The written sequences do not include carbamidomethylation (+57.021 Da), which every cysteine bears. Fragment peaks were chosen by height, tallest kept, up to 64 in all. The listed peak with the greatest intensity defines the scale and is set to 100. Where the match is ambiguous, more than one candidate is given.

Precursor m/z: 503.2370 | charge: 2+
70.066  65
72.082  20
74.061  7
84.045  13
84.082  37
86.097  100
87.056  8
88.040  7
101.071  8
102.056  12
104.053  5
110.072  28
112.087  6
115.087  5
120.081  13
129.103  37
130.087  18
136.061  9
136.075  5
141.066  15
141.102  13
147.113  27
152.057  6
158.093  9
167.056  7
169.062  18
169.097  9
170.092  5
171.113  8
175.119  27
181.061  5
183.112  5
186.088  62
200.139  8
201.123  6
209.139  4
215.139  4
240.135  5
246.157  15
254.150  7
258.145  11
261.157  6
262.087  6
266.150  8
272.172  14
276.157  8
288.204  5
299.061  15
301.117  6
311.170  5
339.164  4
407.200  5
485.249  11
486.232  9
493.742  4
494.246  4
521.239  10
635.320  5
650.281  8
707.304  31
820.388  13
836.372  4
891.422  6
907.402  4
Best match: ANLGENMEK (0.99)
Modifications: none; Elemental formula: C40H68N12O16S; Precursor error: -0.2 ppm; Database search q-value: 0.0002
Assigned peaks: [(147.11, "y1"), (276.16, "y2"), (407.20, "y3"), (521.24, "y4"), (650.28, "y5"), (707.30, "y6"), (820.39, "y7"), (186.09, "b2"), (129.10, "y1-H2O"), (130.09, "y1-NH3"), (258.15, "y2-H2O"), (169.06, "b2-NH3"), (339.16, "b4-NH3"), (158.09, "a2"), (301.12, "internal GEN"), (84.05, "immonium E-H2O"), (84.08, "immonium K-NH3"), (86.10, "immonium L/I"), (87.06, "immonium N"), (102.06, "immonium E"), (104.05, "immonium M")]

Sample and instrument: The biological source of the sample is Homo sapiens. Conditions of this sample: treatment: vehicle (DMSO); time: 7 h; method: label-free. Protease: trypsin. Ions fragmented via HCD.